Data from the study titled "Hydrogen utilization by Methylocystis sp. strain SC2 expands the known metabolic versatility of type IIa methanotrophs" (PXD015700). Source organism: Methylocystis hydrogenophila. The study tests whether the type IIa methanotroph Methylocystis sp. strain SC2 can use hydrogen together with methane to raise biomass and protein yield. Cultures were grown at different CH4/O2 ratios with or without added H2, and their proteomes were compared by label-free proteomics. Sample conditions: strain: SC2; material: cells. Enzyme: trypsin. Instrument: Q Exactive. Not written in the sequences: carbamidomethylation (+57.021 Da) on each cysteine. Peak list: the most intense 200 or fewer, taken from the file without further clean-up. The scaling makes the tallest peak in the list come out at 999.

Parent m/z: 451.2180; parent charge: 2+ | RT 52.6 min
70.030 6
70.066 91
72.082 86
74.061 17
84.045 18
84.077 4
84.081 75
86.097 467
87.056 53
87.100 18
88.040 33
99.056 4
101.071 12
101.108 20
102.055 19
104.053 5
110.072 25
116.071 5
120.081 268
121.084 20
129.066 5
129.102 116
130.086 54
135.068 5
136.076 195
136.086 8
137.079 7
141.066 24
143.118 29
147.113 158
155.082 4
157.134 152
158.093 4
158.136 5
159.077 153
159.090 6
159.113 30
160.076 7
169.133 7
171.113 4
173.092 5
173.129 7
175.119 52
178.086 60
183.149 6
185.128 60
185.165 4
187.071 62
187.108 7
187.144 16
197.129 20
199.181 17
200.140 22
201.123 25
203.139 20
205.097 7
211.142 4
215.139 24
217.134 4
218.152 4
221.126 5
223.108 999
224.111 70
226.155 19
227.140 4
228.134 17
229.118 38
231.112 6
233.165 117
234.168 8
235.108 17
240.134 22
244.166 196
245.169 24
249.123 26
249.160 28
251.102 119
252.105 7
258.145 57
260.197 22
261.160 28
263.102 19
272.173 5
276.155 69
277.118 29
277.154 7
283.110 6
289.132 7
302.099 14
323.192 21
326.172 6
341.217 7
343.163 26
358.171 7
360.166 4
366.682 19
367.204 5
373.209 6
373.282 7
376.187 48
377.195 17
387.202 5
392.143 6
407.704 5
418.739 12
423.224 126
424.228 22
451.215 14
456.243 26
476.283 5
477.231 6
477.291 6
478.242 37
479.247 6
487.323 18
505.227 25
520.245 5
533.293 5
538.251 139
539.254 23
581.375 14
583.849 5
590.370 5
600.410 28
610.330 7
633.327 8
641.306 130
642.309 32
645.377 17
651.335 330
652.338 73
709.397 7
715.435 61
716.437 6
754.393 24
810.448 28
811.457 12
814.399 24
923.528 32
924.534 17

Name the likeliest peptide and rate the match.
SYLDFEK
Est. probability: 0.99

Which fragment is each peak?
* 84.05 = imm. E-H2O
* 84.08 = imm. K-NH3
* 86.10 = imm. L/I
* 87.10 = imm. L/I M+1
* 88.04 = imm. D
* 101.11 = imm. K
* 102.06 = imm. E
* 120.08 = imm. F
* 121.08 = imm. F M+1
* 129.10 = y(1)-H2O+
* 130.09 = y(1)-NH3+
* 136.08 = imm. Y
* 137.08 = imm. Y M+1
* 147.11 = y(1)+
* 201.12 = internal LD-CO
* 223.11 = a(2)+
* 224.11 = a(2)+ M+1
* 229.12 = internal LD
* 235.11 = internal DF-CO
* 249.12 = internal FE-CO
* 249.16 = internal YL-CO
* 251.10 = b(2)+
* 252.11 = b(2)+ M+1
* 258.15 = y(2)-H2O+
* 263.10 = internal DF
* 276.16 = y(2)+
* 277.12 = internal FE
* 277.15 = internal YL
* 326.17 = y(5)++
* 376.19 = internal LDF
* 392.14 = internal DFE
* 407.70 = y(6)++
* 423.22 = y(3)+
* 424.23 = y(3)+ M+1
* 505.23 = internal LDFE
* 520.25 = y(4)-H2O+
* 538.25 = y(4)+
* 539.25 = internal YLDF
* 633.33 = y(5)-H2O+
* 651.34 = y(5)+
* 652.34 = y(5)+ M+1
* 814.40 = y(6)+

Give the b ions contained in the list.
b2.